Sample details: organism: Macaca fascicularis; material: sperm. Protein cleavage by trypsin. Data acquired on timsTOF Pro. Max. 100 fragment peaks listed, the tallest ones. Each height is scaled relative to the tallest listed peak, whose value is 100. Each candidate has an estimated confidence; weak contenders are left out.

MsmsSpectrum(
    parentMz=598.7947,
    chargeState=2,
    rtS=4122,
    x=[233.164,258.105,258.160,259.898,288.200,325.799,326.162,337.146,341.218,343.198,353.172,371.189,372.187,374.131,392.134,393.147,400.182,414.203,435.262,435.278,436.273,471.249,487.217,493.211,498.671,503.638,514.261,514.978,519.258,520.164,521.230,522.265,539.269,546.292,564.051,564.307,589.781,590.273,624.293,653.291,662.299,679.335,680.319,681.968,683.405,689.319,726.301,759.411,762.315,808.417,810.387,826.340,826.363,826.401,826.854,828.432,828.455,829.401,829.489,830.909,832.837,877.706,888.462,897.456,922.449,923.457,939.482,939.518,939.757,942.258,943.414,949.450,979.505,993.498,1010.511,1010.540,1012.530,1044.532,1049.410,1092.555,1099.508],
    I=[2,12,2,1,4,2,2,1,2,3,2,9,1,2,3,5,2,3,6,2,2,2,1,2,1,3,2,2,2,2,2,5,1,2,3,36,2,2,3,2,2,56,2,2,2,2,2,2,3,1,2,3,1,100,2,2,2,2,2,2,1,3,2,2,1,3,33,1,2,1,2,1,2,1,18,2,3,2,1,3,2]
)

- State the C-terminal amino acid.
  R, that is, arginine.

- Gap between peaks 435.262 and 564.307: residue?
  A residue mass of 129.043, that of glutamate (E), matches the observed gap of 129.045.

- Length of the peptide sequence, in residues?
  Peptide length = 10 residues.

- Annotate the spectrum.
  y2 +LR (288.20) | y3 +F (435.26) | y4 +E (564.31) | y5 +D (679.34) | y6 +F (826.40) | y7 +L (939.48) | y8 +A (1010.51) | b3 +DAA (258.11) | b4 +L (371.19) | b7 +FDE (762.32) | y4-H2O (546.29) | y7-NH3 (922.45) | y8-NH3 (993.50)

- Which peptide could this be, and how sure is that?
  DAALFDEFLR - 0.99

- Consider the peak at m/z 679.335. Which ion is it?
  It is y5 at m/z 679.335: the last 5 residues (DEFLR), charge 1+.

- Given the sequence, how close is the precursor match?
  Error in ppm: -10.4 (calculated m/z 598.8009).

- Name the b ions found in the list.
  b3, b4 and b7.